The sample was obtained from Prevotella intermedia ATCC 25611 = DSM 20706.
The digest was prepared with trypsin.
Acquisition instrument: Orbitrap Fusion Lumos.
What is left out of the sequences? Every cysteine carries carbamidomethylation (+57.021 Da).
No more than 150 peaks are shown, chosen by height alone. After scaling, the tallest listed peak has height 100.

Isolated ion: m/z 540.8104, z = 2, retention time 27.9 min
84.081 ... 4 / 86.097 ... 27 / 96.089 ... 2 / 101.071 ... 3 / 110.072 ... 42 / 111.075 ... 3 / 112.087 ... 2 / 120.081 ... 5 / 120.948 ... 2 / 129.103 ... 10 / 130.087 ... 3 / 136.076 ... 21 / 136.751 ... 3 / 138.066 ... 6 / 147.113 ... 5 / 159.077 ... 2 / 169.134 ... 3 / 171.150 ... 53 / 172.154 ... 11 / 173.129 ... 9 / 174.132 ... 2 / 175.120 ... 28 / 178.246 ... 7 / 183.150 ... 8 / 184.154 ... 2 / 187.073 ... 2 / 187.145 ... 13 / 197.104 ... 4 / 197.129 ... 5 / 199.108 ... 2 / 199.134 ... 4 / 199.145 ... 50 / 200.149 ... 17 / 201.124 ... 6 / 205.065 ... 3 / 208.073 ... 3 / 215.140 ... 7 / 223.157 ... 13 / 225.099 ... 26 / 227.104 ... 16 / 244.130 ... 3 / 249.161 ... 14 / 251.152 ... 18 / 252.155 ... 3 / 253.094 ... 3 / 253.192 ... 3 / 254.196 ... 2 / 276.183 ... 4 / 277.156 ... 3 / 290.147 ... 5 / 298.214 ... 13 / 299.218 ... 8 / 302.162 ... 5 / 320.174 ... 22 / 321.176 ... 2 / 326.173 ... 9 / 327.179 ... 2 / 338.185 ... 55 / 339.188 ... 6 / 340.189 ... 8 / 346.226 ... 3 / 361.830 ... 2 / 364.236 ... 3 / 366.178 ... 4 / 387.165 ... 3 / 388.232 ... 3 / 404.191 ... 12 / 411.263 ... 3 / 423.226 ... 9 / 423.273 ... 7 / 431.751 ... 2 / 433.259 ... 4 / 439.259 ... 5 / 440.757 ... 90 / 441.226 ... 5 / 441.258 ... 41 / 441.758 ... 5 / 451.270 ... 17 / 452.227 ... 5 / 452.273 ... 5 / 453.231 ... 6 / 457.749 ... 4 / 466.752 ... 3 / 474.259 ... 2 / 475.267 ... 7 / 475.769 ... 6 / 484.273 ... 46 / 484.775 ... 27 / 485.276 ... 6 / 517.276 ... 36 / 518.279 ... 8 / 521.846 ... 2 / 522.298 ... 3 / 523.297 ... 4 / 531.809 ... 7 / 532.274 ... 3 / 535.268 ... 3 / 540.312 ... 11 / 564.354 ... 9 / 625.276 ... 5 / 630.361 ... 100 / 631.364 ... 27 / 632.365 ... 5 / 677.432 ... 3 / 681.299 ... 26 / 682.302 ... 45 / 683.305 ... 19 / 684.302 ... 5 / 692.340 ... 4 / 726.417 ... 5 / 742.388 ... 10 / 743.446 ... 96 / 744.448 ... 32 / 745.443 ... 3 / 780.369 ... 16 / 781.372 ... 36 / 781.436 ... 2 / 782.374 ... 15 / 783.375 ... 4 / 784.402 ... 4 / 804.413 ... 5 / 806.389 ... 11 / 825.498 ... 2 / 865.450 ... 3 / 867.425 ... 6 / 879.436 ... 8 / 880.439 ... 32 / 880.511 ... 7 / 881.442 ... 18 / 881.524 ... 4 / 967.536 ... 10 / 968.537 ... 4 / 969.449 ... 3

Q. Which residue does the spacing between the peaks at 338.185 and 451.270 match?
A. The gap comes to 113.085. The residue that fits is leucine or isoleucine (L/I), residue mass 113.084.

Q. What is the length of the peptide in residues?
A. Number of residues: 9.

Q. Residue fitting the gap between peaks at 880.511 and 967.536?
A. The gap equals 87.025 and corresponds to serine (S), which has a residue mass of 87.032.

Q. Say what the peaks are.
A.
ion	m/z
imm L/I	86.097
imm H	110.072
imm H+i	111.075
imm R-NH3	112.087
a2	173.129
a2+i	174.132
y1	175.120
int SH-CO	197.104
b2	201.124
int HL-CO	223.157
int SH	225.099
int HL	251.152
int HL+i	252.155
y2	290.147
b3-H2O	320.174
b3-H2O+i	321.176
b3	338.185
b3+i	339.188
int HLL	364.236
y3-NH3	387.165
y3	404.191
a4	423.273
y7-H2O^2	431.751
b4-H2O	433.259
y7^2	440.757
y7^2+i	441.258
y7^2+2i	441.758
b4	451.270
b4+i	452.273
y8-H2O^2	475.267
y8-H2O^2+i	475.769
y8^2	484.273
y8^2+i	484.775
y8^2+2i	485.276
y4	517.276
y4+i	518.279
p-H2O^2	531.809
b5	564.354
y5	630.361
y5+i	631.364
y5+2i	632.365
b6	677.432
y6-NH3	726.417
y6	743.446
y6+i	744.448
y7	880.511
y8	967.536
y8+i	968.537

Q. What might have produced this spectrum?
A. ISHLLLNDR, probability 0.99
Apparently also in the isolation window: VVVVGGDNYR (2+, m/z 539.29): b2 199.145, b3 298.214, y3 452.227, y6 681.299, y7 780.369, y8 879.436